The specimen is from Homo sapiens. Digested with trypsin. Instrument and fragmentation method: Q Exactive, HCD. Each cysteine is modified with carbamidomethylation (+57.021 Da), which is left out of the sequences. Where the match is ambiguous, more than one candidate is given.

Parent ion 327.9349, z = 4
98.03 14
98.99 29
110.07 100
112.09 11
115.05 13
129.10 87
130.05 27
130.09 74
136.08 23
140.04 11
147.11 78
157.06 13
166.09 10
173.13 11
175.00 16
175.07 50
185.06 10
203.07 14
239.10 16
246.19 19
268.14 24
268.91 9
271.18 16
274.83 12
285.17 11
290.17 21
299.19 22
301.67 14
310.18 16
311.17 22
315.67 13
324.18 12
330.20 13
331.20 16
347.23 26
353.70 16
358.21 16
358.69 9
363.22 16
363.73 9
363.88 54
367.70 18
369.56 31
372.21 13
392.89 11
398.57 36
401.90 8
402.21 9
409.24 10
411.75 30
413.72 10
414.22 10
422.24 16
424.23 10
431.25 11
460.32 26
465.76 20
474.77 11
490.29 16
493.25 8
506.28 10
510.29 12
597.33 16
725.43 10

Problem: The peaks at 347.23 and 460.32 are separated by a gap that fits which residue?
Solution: Peak-to-peak difference 113.09; matches leucine or isoleucine (L/I), residue mass 113.08.

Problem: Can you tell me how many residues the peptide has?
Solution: Residue count: 12.

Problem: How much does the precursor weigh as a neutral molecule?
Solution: 1307.710 Da, the result of (m/z minus 1.00728) times 4.

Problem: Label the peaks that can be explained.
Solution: 147.11 (y1); 246.19 (y2); 347.23 (y3); 460.32 (y4); 299.19 (y5(2+)); 725.43 (y7); 363.22 (y7(2+)); 411.75 (y8(2+)); 274.83 (y8(3+)); 369.56 (y10(3+)); 597.33 (y11(2+)); 398.57 (y11(3+)); 203.07 (b2); 129.10 (y1-18); 130.09 (y1-17); 330.20 (y3-17); 185.06 (b2-18); 175.07 (a2); 372.21 (internal SQR); 110.07 (H immonium); 112.09 (R-17 immonium)

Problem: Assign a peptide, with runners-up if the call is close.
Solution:
  DSQRPGAHLTVK (0.99)

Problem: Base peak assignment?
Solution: The signal at m/z 110.07 corresponds to H immonium, namely the immonium ion of histidine.

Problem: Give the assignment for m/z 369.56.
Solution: Ion: y10(3+). m/z: 369.56. Corresponds to the last 10 residues (QRPGAHLTVK), charge 3+.